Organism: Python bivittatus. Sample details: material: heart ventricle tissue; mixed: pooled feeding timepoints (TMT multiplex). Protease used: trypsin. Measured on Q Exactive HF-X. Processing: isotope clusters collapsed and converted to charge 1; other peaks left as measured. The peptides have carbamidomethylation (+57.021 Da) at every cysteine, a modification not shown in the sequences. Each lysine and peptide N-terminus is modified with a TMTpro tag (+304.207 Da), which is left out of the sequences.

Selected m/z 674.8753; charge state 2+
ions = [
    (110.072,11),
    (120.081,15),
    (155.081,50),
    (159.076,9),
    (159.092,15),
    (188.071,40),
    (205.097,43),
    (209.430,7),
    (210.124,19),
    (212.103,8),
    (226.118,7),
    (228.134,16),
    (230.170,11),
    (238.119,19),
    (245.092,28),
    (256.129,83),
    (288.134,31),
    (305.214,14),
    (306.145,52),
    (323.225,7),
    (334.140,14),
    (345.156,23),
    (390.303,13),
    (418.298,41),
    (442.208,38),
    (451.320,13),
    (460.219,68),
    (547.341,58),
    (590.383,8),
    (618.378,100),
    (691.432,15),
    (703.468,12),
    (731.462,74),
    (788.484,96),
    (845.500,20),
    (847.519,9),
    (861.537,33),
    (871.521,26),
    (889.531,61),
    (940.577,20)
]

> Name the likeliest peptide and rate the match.
LEALGTPGTW 99%

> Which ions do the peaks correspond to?
205.097 [y1 +W] | 306.145 [y2 +T] | 460.219 [y4 +PG] | 418.298 [b1 +L] | 547.341 [b2 +E] | 618.378 [b3 +A] | 731.462 [b4 +L] | 788.484 [b5 +G] | 889.531 [b6 +T] | 288.134 [y2-H2O] | 345.156 [y3-H2O] | 442.208 [y4-H2O] | 871.521 [b6-H2O] | 390.303 [a1] | 590.383 [a3] | 703.468 [a4] | 861.537 [a6] | 155.081 [int(PG)] | 159.076 [int(GT)] | 238.119 [int(GTP-H2O)] | 256.129 [int(GTP)] | 159.092 [Imm-W] | 305.214 [cleaved tag]

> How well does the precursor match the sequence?
The m/z calculates to 674.8752, so the error is +0.1 ppm.

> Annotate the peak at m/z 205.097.
The peak at m/z 205.097 belongs to y1, i.e. the last residue (W), charge 1+.

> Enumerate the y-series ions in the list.
y1, y2 and y4.